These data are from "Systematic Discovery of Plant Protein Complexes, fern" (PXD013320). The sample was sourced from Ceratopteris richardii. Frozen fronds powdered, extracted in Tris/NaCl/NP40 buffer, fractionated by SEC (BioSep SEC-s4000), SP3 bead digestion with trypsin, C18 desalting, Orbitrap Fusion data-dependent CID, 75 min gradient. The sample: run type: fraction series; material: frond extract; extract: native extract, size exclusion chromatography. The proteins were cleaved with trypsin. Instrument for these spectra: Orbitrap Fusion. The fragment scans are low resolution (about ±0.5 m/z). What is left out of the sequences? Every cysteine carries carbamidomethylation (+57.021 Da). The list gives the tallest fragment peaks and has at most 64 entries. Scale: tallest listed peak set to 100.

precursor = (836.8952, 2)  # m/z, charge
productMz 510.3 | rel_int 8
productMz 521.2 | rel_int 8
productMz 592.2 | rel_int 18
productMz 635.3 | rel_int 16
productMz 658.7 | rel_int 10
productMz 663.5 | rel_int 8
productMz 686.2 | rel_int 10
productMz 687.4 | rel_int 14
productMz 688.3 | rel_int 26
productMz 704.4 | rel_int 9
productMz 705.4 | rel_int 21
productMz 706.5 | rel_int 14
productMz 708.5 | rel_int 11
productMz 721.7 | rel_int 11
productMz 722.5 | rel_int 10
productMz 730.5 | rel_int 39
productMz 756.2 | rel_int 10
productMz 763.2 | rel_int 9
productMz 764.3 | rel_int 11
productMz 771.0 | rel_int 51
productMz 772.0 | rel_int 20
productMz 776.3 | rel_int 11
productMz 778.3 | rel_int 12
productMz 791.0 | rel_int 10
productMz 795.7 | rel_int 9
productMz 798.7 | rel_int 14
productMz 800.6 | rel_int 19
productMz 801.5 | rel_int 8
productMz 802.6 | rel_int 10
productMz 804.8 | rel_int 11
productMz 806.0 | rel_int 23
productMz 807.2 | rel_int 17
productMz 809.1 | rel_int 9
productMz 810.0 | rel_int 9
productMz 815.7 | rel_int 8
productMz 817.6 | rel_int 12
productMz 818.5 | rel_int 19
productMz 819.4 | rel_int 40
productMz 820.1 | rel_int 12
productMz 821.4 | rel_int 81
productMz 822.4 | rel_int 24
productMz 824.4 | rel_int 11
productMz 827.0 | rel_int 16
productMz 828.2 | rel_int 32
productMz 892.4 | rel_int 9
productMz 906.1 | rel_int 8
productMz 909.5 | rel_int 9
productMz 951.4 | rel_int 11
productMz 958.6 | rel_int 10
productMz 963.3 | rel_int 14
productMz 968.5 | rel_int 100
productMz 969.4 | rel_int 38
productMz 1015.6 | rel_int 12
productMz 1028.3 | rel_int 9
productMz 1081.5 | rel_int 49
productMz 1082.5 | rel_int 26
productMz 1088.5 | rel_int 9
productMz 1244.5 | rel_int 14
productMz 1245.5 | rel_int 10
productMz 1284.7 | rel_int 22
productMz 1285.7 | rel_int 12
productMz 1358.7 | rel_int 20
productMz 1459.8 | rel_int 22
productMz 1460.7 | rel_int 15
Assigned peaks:
521.2 y5
592.2 b5
635.3 y6
687.4 b6-H2O
688.3 b6-NH3
705.4 b6
730.5 y13 2+
764.3 y7
771.0 y14-H2O 2+
821.4 y8
822.4 y8 isotope
824.4 a7
828.2 prec-H2O 2+
892.4 b8-NH3
909.5 b8
951.4 y9-NH3
968.5 y9
969.4 y9 isotope
1081.5 y10
1082.5 y10 isotope
1244.5 y11
1245.5 y11 isotope
1358.7 y12
1459.8 y13
1460.7 y13 isotope
Hits:
1. NVTNYIFGENSTGEK: very strong
PTMs: none; Theoretical neutral mass: 1671.7740 Da; Error: +1.1 ppm; Share of listed intensity explained: 58%; Cleavages seen: 9 of 14; Neutral mass: 1671.776 Da; Stretches of unproven order: N1-V2, S11-K15